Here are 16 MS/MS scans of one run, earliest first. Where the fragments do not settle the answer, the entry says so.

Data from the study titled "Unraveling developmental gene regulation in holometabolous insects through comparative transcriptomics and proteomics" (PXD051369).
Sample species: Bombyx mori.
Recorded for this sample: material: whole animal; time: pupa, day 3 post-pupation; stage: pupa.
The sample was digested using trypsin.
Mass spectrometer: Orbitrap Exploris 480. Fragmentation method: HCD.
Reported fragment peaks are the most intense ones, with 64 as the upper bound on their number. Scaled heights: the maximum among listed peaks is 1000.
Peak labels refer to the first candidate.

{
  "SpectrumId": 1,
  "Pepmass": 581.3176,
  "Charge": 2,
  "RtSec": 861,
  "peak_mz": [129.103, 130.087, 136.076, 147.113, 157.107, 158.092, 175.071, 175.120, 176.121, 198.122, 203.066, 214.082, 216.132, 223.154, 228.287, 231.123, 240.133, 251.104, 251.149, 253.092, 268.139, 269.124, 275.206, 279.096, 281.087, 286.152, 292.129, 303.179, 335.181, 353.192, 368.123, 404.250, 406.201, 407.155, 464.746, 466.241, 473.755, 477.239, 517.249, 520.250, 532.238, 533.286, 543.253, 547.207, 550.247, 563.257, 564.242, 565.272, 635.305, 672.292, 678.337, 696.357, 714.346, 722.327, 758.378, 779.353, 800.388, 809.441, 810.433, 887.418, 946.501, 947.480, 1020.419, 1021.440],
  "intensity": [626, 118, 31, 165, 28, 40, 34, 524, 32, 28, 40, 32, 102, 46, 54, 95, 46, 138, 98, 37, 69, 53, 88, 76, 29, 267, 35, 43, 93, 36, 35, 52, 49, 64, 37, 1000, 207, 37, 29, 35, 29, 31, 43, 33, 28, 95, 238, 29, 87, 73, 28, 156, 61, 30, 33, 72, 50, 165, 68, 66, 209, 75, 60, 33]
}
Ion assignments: y1-H2O+ 129.103 | y1-NH3+ 130.087 | imm Y 136.076 | y1+ 147.113 | b2-H2O+ 198.122 | b2+ 216.132 | y2+ 275.206 | b3-H2O+ 335.181 | b3+ 353.192 | y3+ 404.250 | y7-H2O++ 464.746 | y7++ 473.755 | y4+ 533.286 | HLYE internal 543.253 | YEEK internal 550.247 | y5-H2O+ 678.337 | y5+ 696.357 | b6+ 758.378 | y6+ 809.441 | b7+ 887.418 | y7+ 946.501
Best candidate: SKHLYEEKK
Conf.: very strong, 99%
Monoisotopic mass: 1160.6190 Da; Mass error: +1.4 ppm; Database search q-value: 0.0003; Order taken from the database: S1-K2

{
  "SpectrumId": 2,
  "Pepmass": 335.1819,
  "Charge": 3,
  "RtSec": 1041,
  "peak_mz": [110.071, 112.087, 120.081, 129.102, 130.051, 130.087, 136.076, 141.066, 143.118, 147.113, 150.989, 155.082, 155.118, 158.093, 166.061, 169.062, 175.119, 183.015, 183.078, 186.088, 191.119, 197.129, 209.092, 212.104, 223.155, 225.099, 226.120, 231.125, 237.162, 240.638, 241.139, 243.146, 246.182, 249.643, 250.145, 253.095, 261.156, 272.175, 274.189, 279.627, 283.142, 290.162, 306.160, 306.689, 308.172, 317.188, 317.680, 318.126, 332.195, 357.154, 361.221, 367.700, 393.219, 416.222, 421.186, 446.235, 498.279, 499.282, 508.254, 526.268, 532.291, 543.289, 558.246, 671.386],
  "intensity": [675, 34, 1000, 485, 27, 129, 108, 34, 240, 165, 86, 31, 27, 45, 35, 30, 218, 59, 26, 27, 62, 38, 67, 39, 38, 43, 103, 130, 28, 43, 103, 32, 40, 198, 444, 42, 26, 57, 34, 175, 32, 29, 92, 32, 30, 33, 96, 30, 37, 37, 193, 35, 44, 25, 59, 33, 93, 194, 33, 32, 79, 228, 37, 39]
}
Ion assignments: imm F 120.081 | y1-H2O+ 129.102 | y1-NH3+ 130.087 | y1+ 147.113 | a2+ 191.119 | b4++ 231.125 | y2-H2O+ 243.146 | y2+ 261.156 | PNA internal 283.142 | y3+ 332.195 | y7++ 393.219 | y4+ 446.235 | y5-NH3+ 526.268 | y5+ 543.289 | y6+ 671.386
Best candidate: FANKPNANK
Conf.: very strong, 99%
Monoisotopic mass: 1002.5247 Da; Mass error: -0.8 ppm; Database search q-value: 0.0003; Order taken from the database: F1-A2

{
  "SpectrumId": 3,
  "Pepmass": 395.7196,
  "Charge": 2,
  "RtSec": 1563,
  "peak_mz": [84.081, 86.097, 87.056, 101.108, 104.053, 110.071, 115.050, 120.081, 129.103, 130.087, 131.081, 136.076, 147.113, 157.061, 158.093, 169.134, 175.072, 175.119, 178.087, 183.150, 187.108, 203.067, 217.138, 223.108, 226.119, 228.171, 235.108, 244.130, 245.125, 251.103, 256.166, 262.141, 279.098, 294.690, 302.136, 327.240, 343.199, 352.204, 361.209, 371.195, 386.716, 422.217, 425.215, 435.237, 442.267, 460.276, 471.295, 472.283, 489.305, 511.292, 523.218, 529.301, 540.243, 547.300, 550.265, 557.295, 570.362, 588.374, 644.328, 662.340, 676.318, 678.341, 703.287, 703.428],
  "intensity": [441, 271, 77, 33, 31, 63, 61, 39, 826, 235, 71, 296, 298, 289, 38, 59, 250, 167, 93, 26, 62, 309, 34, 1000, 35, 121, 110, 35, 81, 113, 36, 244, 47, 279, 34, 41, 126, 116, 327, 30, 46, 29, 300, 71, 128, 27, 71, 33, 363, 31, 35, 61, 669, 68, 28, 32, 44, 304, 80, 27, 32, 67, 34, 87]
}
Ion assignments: imm K-NH3 84.081 | imm K 101.108 | y1-H2O+ 129.103 | y1-NH3+ 130.087 | y1+ 147.113 | a2+ 175.072 | b2+ 203.067 | y2-H2O+ 244.130 | y2+ 262.141 | y5++ 294.690 | KVV internal 327.240 | y3-H2O+ 343.199 | y6++ 352.204 | y3+ 361.209 | p-H2O++ 386.716 | y4-H2O+ 442.267 | y4+ 460.276 | b5-H2O+ 511.292 | b5+ 529.301 | y5-H2O+ 570.362 | y5+ 588.374 | b6+ 644.328
Best candidate: SDKVVDK
Conf.: moderate, 70%
Runners-up: something else - very weak, 30%

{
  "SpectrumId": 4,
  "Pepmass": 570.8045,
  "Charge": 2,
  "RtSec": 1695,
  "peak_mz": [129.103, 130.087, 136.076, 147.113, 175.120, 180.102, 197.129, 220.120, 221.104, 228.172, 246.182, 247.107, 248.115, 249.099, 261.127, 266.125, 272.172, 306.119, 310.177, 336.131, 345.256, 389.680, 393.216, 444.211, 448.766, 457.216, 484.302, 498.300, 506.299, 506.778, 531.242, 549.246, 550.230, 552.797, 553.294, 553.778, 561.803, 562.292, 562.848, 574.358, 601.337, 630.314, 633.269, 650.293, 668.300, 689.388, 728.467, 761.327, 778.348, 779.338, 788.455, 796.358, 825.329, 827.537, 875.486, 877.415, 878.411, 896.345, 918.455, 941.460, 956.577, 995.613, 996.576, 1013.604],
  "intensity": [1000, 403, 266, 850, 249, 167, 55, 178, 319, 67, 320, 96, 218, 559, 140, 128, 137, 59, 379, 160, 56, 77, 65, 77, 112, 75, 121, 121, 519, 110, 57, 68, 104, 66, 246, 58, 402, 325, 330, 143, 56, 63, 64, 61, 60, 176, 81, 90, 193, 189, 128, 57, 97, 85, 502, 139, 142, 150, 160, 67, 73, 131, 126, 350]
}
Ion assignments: y1-H2O+ 129.103 | y1-NH3+ 130.087 | y1+ 147.113 | y2-H2O+ 228.172 | y2+ 246.182 | b2-H2O+ 248.115 | b2-NH3+ 249.099 | b2+ 266.125 | b3-NH3+ 336.131 | b7-H2O++ 389.680 | VDTQ internal 444.211 | y9++ 506.778 | b5-H2O+ 549.246 | b5-NH3+ 550.230 | p-H2O++ 561.803 | p-NH3++ 562.292 | y5+ 574.358 | b6-H2O+ 650.293 | b6+ 668.300 | y6+ 689.388 | b7-H2O+ 778.348 | b7-NH3+ 779.338 | y7+ 788.455 | b7+ 796.358 | y8+ 875.486 | b8-H2O+ 877.415 | b8-NH3+ 878.411
Best candidate: QHSVDTQVVK
Conf.: very strong, 99%
Monoisotopic mass: 1139.5935 Da; Mass error: +0.8 ppm; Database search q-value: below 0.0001; Order taken from the database: none

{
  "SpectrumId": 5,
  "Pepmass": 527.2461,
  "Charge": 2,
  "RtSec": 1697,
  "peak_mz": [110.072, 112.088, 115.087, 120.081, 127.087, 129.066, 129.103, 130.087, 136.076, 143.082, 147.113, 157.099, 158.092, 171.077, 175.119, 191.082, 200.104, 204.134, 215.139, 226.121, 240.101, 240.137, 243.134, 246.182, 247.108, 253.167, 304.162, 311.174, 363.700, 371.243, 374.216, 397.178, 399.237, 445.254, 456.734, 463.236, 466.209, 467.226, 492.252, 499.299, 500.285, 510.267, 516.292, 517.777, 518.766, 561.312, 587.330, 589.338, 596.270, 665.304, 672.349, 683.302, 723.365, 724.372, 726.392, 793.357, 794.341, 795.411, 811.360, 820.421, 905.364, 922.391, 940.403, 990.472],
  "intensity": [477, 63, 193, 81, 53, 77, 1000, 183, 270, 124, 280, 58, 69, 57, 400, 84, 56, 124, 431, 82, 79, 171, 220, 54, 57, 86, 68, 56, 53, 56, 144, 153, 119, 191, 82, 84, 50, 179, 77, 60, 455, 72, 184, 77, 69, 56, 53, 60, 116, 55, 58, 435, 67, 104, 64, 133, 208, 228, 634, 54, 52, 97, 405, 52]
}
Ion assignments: imm R-NH3 112.088 | imm Y 136.076 | y1-NH3+ 158.092 | y1+ 175.119 | a2+ 215.139 | b2+ 243.134 | y2+ 304.162 | y6-H2O++ 397.178 | y3+ 467.226 | y4+ 596.270 | y5+ 683.302 | y6-H2O+ 793.357 | y6-NH3+ 794.341 | y6+ 811.360 | y7-H2O+ 922.391 | y7+ 940.403
Best candidate: IEQSEYER
Conf.: very strong, 99%
Monoisotopic mass: 1052.4775 Da; Mass error: +0.2 ppm; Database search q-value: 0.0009; Order taken from the database: none

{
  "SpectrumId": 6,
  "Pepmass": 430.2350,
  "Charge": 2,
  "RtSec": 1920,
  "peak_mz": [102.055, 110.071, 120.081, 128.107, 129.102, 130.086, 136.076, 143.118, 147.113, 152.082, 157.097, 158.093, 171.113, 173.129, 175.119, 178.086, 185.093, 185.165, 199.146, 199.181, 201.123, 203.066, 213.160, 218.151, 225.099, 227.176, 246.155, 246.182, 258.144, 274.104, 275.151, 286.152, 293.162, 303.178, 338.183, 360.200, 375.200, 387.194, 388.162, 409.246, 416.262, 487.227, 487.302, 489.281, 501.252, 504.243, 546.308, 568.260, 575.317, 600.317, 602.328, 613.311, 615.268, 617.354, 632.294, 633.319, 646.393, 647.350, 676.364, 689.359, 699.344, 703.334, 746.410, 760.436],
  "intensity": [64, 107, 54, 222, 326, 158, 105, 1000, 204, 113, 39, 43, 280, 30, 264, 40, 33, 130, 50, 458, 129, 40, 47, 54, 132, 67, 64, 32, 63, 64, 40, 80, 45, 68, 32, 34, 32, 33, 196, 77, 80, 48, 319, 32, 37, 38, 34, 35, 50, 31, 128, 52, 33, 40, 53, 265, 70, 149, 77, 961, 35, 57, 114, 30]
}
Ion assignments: a2+ 143.118 | y1-NH3+ 158.093 | b2+ 171.113 | y1+ 175.119 | SD internal 203.066 | b3+ 258.144 | SDA internal 274.104 | y2-NH3+ 286.152 | y2+ 303.178 | y3+ 416.262 | y4+ 487.302 | y5+ 602.328 | y6+ 689.359
Best candidate: AVSDAIQR
Conf.: very strong, 99%
Monoisotopic mass: 858.4559 Da; Mass error: -0.6 ppm; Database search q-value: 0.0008; Order taken from the database: A1-V2

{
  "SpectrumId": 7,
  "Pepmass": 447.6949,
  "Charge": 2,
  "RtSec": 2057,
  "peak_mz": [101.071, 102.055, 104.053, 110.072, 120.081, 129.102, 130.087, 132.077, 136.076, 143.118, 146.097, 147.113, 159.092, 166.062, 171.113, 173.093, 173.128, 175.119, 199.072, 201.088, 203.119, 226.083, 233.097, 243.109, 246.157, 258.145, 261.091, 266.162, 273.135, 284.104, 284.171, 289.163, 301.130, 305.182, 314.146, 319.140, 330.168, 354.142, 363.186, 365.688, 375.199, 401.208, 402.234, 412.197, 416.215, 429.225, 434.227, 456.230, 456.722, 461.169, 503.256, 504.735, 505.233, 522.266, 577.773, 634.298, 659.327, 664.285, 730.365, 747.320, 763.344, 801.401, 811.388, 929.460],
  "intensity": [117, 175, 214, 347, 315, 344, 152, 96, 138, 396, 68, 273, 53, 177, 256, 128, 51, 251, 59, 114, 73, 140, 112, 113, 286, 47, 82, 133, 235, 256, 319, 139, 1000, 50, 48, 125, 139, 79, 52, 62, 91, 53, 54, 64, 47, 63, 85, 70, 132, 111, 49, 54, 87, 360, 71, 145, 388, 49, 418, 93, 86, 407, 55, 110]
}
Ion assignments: imm E 102.055 | imm M 104.053 | y1+ 175.119 | a2+ 233.097 | b2+ 261.091 | y2+ 289.163 | y4+ 503.256 | y5+ 634.298 | y6+ 763.344
Best candidate: MEMVDNR
Conf.: strong, 90%
Monoisotopic mass: 893.3735 Da; Mass error: +1.9 ppm; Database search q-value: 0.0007; Order taken from the database: V4-D5
Likely interfering peptide: VAENQAAHFEAR, 3+, precursor 448.22. Ions: b2+ 171.113 | y2+ 246.157 | y3+ 375.199 | y4+ 522.266 | y5+ 659.327 | y6+ 730.365 | y7+ 801.401 | y8+ 929.460

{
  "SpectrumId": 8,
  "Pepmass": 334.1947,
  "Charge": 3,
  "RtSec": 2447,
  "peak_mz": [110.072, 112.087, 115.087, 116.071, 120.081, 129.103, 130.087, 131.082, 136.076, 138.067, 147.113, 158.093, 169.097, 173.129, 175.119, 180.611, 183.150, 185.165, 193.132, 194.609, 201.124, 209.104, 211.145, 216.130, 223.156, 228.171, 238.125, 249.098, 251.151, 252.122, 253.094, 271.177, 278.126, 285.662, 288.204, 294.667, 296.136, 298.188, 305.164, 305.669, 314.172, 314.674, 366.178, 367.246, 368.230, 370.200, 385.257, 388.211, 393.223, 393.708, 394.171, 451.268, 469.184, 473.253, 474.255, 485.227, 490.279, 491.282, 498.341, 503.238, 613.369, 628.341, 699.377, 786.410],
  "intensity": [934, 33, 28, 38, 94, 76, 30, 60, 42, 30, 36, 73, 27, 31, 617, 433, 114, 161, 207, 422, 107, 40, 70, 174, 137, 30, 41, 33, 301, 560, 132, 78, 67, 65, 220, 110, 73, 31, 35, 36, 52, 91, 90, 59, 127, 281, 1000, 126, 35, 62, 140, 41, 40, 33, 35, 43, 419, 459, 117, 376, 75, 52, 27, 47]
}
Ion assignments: imm H 110.072 | imm R-NH3 112.087 | y1-NH3+ 158.093 | y1+ 175.119 | LP-CO internal 183.150 | y3++ 193.132 | b3++ 194.609 | LP internal 211.145 | a2+ 223.156 | b2+ 251.151 | b4++ 252.122 | HD internal 253.094 | y2-NH3+ 271.177 | y2+ 288.204 | LHD internal 366.178 | y3-H2O+ 367.246 | y3-NH3+ 368.230 | b3-H2O+ 370.200 | y3+ 385.257 | b3+ 388.211 | b4-H2O+ 485.227 | y4+ 498.341 | b4+ 503.238 | y5+ 613.369
Best candidate: HLHDLPLR
Conf.: very strong, 99%
Monoisotopic mass: 999.5614 Da; Mass error: +0.9 ppm; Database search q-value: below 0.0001; Order taken from the database: H1-L2

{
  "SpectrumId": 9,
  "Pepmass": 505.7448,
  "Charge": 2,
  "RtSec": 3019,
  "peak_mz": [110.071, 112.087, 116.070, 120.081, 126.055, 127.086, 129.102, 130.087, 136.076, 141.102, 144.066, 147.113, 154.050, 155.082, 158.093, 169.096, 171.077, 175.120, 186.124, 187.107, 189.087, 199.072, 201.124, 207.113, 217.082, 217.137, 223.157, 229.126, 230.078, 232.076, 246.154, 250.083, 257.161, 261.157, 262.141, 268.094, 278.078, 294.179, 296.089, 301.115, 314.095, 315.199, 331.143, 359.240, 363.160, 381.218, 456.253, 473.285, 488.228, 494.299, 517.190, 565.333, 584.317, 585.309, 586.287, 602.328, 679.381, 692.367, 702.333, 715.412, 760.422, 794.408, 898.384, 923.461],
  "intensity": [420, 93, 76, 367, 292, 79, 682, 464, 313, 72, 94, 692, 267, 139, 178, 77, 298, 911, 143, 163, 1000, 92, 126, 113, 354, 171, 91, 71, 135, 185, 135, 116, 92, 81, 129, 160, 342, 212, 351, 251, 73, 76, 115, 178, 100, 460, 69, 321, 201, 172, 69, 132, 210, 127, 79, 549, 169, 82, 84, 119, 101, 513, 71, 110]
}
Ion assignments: imm F 120.081 | y1-H2O+ 129.102 | y1-NH3+ 130.087 | y1+ 147.113 | a2+ 189.087 | b2-H2O+ 199.072 | b2+ 217.082 | y2+ 294.179 | DNA internal 301.115 | b3-H2O+ 314.095 | y3+ 381.218 | y4+ 494.299 | b5+ 517.190 | y5+ 565.333 | y6+ 679.381 | y7+ 794.408 | y8+ 923.461
Best candidate: SEDNALSFK
Conf.: very strong, 99%
Monoisotopic mass: 1009.4716 Da; Mass error: +3.4 ppm; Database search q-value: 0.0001; Order taken from the database: none

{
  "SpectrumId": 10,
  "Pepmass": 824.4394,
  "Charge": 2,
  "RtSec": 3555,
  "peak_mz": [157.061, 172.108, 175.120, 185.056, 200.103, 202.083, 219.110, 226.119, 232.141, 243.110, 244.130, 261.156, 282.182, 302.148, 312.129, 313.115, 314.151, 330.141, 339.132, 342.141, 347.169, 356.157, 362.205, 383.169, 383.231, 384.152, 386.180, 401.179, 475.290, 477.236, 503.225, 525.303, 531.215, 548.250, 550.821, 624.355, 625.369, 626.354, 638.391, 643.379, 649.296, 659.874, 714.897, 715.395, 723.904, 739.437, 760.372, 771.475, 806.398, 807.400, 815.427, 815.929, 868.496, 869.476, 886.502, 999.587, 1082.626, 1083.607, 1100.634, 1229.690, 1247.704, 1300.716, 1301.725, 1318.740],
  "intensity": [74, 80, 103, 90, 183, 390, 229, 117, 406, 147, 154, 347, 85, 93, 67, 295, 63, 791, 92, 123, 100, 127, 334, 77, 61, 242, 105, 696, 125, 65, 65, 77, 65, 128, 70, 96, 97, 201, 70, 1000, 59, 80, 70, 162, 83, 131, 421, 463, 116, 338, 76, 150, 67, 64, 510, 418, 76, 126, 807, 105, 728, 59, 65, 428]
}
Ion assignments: QA-CO internal 172.108 | b2-NH3+ 185.056 | QA internal 200.103 | b2+ 202.083 | NQ internal 243.110 | y2-NH3+ 244.130 | y2+ 261.156 | PAL internal 282.182 | a3+ 302.148 | b3-H2O+ 312.129 | b3-NH3+ 313.115 | b3+ 330.141 | QAF internal 347.169 | y3+ 362.205 | b4-H2O+ 383.169 | PALT internal 383.231 | b4-NH3+ 384.152 | b4+ 401.179 | y4+ 475.290 | FTLD internal 477.236 | b5+ 548.250 | y10++ 550.821 | y11++ 624.355 | y6-H2O+ 625.369 | y6-NH3+ 626.354 | y6+ 643.379 | b6+ 649.296 | y12++ 659.874 | y13-H2O++ 714.897 | y13-NH3++ 715.395 | y13++ 723.904 | y7+ 771.475 | p-NH3++ 815.929 | y8-H2O+ 868.496 | y8-NH3+ 869.476 | y8+ 886.502 | y9+ 999.587 | y10-H2O+ 1082.626 | y10-NH3+ 1083.607 | y10+ 1100.634 | y11-H2O+ 1229.690 | y11+ 1247.704 | y12-NH3+ 1301.725 | y12+ 1318.740
Best candidate: SNQAFTLDKPALTNK
Conf.: very strong, 99%
Monoisotopic mass: 1646.8628 Da; Mass error: +0.9 ppm; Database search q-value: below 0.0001; Order taken from the database: S1-N2, P10-A11, N14-K15

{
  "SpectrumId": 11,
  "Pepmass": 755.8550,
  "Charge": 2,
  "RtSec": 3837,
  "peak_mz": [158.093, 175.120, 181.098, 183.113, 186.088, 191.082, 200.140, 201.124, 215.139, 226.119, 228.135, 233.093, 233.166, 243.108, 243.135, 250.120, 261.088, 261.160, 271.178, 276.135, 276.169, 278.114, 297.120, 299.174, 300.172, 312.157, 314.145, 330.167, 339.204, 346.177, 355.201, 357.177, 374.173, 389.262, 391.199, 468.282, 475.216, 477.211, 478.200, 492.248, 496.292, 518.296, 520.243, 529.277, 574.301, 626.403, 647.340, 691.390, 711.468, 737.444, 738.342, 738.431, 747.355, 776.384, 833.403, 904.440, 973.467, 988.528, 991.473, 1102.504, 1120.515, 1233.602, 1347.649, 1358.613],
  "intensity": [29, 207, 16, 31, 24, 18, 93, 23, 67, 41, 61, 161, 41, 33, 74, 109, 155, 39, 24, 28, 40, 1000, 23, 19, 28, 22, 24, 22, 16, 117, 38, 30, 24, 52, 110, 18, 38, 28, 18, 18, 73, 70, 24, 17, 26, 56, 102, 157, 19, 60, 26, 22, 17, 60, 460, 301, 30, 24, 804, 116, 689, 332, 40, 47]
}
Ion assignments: y1-NH3+ 158.093 | y1+ 175.120 | NI-CO internal 200.140 | LT internal 215.139 | NI internal 228.135 | IE internal 243.135 | a2+ 250.120 | b2-NH3+ 261.088 | y2+ 276.169 | b2+ 278.114 | IES-H2O internal 312.157 | IES internal 330.167 | NIE internal 357.177 | b3-NH3+ 374.173 | b3+ 391.199 | a4+ 492.248 | y4+ 518.296 | b4+ 520.243 | y5+ 647.340 | y6+ 776.384 | y7+ 833.403 | y8+ 904.440 | y9-H2O+ 973.467 | y9+ 991.473 | y10-H2O+ 1102.504 | y10+ 1120.515 | y11+ 1233.602 | y12+ 1347.649
Best candidate: YNIESAGEEELTR
Conf.: very strong, 99%
Monoisotopic mass: 1509.6947 Da; Mass error: +0.5 ppm; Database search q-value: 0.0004; Order taken from the database: E10-L11

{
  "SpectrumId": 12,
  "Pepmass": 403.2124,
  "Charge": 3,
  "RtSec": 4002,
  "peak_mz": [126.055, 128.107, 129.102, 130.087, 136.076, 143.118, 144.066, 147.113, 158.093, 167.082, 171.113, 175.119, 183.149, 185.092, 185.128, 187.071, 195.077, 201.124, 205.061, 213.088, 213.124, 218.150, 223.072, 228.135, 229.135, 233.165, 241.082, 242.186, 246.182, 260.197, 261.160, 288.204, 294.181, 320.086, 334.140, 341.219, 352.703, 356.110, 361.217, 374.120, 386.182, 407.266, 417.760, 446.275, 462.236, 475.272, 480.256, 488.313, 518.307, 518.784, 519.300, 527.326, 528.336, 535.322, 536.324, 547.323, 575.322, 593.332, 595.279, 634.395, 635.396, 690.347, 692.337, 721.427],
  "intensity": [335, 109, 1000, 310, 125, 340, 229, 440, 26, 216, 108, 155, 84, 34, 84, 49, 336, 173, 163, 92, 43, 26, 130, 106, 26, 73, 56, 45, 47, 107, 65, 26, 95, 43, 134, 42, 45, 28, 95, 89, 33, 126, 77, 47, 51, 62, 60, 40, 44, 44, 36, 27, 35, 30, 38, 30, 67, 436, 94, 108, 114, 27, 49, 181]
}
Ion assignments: y1-H2O+ 129.102 | y1-NH3+ 130.087 | y1+ 147.113 | b2-H2O+ 241.082 | b3-H2O+ 356.110 | b3+ 374.120 | y7++ 417.760 | y8++ 475.272 | y4+ 488.313
Best candidate: EEDKFALVEK
Conf.: moderate, 75%
Runners-up: LKKC[+57.0215]C[+57.0215]EELK - very weak, 5%; something else - very weak, 20%

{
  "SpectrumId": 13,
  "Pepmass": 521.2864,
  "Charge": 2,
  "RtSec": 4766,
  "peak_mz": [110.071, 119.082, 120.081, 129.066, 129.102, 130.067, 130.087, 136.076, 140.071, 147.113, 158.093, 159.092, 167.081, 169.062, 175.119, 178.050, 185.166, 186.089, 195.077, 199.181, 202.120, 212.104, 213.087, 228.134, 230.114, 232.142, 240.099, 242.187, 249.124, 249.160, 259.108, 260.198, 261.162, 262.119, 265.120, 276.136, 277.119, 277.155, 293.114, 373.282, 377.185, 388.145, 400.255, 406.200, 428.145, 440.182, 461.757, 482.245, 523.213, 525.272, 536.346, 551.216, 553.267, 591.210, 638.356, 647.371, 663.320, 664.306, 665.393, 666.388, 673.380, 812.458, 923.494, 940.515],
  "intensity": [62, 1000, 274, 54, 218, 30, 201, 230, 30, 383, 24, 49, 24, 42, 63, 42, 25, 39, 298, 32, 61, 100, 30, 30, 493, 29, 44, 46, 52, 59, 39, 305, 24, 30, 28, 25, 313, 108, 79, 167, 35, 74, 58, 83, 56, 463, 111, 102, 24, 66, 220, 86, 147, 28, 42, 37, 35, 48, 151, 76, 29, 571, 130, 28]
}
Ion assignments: imm F 120.081 | y1-H2O+ 129.102 | y1-NH3+ 130.087 | imm Y 136.076 | y1+ 147.113 | a2+ 202.120 | b2-H2O+ 212.104 | b2-NH3+ 213.087 | b2+ 230.114 | y2-H2O+ 242.187 | FE-CO internal 249.124 | YL-CO internal 249.160 | FE-H2O internal 259.108 | y2+ 260.198 | EY-CO internal 265.120 | QF internal 276.136 | FE internal 277.119 | YL internal 277.155 | EY internal 293.114 | y3+ 373.282 | b3+ 377.185 | EYL internal 406.200 | FEY internal 440.182 | y7-H2O++ 461.757 | y4+ 536.346 | FEYL internal 553.267 | y5+ 665.393 | y6+ 812.458 | y7-NH3+ 923.494 | y7+ 940.515
Best candidate: TQFEYLLK
Conf.: very strong, 99%
Monoisotopic mass: 1040.5542 Da; Mass error: +3.8 ppm; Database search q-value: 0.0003; Order taken from the database: none

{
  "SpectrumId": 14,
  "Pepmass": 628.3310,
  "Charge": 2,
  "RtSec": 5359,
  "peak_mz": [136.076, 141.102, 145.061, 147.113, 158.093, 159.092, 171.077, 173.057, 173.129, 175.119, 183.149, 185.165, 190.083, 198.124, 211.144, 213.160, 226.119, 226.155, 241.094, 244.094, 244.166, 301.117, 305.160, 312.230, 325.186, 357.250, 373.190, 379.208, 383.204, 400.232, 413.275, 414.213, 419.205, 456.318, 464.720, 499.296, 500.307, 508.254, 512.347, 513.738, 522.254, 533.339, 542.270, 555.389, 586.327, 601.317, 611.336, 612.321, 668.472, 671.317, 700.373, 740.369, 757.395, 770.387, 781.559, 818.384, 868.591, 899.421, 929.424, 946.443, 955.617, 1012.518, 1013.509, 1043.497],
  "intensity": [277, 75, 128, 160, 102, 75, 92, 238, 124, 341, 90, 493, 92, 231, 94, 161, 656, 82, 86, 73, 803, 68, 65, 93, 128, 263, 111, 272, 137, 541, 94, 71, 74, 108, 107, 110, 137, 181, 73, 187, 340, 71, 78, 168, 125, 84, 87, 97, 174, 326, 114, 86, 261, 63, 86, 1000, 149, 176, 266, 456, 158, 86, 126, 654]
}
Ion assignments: imm Y 136.076 | y1-NH3+ 158.093 | y1+ 175.119 | LP-CO internal 183.149 | a2+ 185.165 | PQ-CO internal 198.124 | LP internal 211.144 | b2+ 213.160 | PQ internal 226.119 | y2-NH3+ 305.160 | PQF internal 373.190 | y3+ 379.208 | y7-H2O++ 464.720 | y4+ 508.254 | y8-NH3++ 513.738 | y8++ 522.254 | y5+ 671.317 | y6+ 818.384 | y7-NH3+ 929.424 | y7+ 946.443 | y8+ 1043.497
Best candidate: VLPQFYEGFR
Conf.: very strong, 99%
Monoisotopic mass: 1254.6397 Da; Mass error: +6.2 ppm; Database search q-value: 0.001; Order taken from the database: V1-L2, G8-F9
Likely interfering peptide: GDQSSLIVVLPK, 2+, precursor 628.37. Ions: y1+ 147.113 | b2+ 173.057 | y2+ 244.166 | b3+ 301.117 | y3+ 357.250 | y4+ 456.318 | y5+ 555.389 | y6+ 668.472 | y7+ 781.559 | y8+ 868.591 | y9+ 955.617

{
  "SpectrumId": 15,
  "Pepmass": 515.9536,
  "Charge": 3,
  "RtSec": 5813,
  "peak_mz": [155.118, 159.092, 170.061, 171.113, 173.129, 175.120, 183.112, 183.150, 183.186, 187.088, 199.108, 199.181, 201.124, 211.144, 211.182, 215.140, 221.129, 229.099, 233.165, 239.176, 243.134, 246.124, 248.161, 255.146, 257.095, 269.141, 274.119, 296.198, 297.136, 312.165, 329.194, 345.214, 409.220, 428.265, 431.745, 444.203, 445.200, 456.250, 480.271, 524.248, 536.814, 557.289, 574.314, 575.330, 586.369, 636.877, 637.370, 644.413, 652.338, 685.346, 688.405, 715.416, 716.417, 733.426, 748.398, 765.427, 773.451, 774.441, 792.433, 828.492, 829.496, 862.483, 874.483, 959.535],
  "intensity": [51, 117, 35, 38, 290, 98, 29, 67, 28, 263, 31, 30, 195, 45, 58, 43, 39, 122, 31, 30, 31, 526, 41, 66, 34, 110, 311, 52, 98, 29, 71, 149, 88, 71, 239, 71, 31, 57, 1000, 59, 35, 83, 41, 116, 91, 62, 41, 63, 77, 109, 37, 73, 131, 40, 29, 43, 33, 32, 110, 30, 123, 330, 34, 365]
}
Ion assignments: imm W 159.092 | LS-CO internal 173.129 | y1+ 175.120 | LS-H2O internal 183.112 | LP-CO internal 183.150 | LS internal 201.124 | LP internal 211.144 | a2+ 246.124 | b2+ 274.119 | y3+ 409.220 | y7++ 431.745 | y8++ 480.271 | y4+ 524.248 | y9++ 536.814 | y11++ 636.877 | y5+ 652.338 | y6-NH3+ 748.398 | y6+ 765.427 | y7+ 862.483 | y8+ 959.535
Best candidate: SWLSLPPLKDAYR
Conf.: very strong, 99%
Monoisotopic mass: 1544.8351 Da; Mass error: +2.5 ppm; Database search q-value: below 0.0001; Order taken from the database: S1-W2, L3-S4, A11-Y12

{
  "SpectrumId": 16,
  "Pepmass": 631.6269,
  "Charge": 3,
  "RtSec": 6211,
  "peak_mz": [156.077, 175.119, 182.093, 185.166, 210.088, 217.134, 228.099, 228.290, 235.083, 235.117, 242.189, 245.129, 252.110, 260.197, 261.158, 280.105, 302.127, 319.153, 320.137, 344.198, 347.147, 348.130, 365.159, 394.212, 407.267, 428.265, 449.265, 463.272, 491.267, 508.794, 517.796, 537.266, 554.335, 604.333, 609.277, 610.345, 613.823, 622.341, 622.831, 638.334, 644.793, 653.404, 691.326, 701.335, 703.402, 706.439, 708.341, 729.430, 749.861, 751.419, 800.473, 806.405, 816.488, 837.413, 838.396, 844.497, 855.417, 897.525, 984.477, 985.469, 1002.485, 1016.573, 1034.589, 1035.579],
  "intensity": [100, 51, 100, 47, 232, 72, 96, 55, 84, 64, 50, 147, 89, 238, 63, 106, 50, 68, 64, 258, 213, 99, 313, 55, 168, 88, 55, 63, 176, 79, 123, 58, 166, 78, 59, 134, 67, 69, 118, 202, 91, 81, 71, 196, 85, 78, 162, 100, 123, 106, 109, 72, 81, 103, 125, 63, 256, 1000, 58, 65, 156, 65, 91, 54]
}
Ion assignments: y1+ 175.119 | y7+ 729.430 | y14++ 838.396
Best candidate: GC[+57.0215]FYYPDNFGGDVILR
Conf.: weak, 60%
Runners-up: something else - weak, 40%